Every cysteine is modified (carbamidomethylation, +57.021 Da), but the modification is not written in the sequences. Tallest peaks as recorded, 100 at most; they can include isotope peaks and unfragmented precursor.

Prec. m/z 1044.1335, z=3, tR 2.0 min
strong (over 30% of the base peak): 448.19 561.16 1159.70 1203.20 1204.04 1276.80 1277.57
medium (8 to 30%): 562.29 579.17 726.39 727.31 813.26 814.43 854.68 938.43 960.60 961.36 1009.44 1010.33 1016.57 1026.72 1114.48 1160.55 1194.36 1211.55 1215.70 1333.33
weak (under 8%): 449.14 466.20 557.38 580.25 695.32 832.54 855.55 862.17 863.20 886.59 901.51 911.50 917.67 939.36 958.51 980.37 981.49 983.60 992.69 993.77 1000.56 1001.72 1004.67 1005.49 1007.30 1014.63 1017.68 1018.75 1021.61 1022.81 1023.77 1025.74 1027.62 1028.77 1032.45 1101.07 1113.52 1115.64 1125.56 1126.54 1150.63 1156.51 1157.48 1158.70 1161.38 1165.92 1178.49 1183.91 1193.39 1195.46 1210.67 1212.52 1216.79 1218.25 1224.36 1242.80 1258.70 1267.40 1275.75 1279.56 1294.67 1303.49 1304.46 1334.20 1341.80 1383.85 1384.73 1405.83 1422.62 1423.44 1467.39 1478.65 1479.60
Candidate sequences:
1. GGDITLFSPSDVPGLYDAFFADQDEFER, carrying a sodium ion in place of a proton (+21.982 Da) at an undetermined site | fairly confident
Measured neutral mass: 3129.379 Da
Identified fragments:
- y5, 695.32
- y7, 938.43
- y8, 1009.44
- y9, 1156.51
- y10, 1303.49
- y16 2+, 960.60
- y20 2+, 1159.70
- y21 2+, 1203.20
- y22 2+, 1276.80
- y23 2+, 1333.33
- b5, 466.20
- b7, 726.39
- b8, 813.26
- b12, 1211.55
- b5-H2O, 448.19
- b6 or y9 2+, 579.17
- b5-H2O iso1, 449.14
- b7 iso1, 727.31
- b8 iso1, 814.43
- y7 iso1, 939.36
- b12 iso1, 1212.52
- y10 iso1, 1304.46

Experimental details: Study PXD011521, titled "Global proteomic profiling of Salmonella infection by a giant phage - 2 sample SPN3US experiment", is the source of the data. Digestion of the proteins employed trypsin. For these measurements the instrument was LTQ Orbitrap Velos. Fragment masses are of low resolution, good to about 0.5 m/z.